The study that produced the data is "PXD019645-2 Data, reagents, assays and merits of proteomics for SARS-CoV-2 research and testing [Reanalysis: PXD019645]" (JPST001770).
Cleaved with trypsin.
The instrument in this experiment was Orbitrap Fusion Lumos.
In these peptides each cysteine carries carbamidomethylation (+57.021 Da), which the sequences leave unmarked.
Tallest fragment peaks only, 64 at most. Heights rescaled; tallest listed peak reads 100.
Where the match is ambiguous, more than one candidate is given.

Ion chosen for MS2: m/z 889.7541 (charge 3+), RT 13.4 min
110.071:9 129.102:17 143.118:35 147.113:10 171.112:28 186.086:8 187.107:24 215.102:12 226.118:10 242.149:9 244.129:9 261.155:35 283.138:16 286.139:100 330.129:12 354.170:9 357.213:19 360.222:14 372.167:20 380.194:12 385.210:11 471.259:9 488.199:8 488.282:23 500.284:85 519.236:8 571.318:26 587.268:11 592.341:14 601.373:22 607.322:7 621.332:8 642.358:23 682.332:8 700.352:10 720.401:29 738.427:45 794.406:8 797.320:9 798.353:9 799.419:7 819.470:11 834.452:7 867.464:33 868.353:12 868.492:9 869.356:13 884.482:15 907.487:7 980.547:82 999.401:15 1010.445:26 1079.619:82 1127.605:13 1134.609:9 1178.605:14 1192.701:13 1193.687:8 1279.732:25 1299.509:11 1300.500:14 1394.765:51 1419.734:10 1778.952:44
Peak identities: 147.113 [y1 +K], 500.284 [y5], 571.318 [y6 +A], 642.358 [y7 +A], 884.482 [y9 +EL], 1127.605 [y12 +GSV], 372.167 [b3 +SFH], 519.236 [b4 +F], 797.320 [b6 +YD], 868.353 [b7 +A], 999.401 [b8 +M], 1299.509 [b11 +DGQ], 129.102 [y1-H2O], 738.427 [y8-NH3], 867.464 [y9-NH3], 226.118 [APG internal], 244.129 [GSV internal], 283.138 [PGQ internal], 385.210 [ELAA internal], 110.071 [Imm-H], 869.356 [b7 isotope]
First choice: SFHFYDAMDGQIQGSVELAAPGQAK 99%
Modifications: none; Formula: C118H175N31O38S; Calculated monoisotopic mass: 2666.2435 Da; Mass error: -1.1 ppm; Backbone bonds with an ion: 12 of 24; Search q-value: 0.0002; Measured neutral mass: 2666.240 Da; Residues whose order the peaks leave open: S1-H3, Y5-D6, D9-Q11, I12-Q13, G14-V16, E17-L18, P21-A24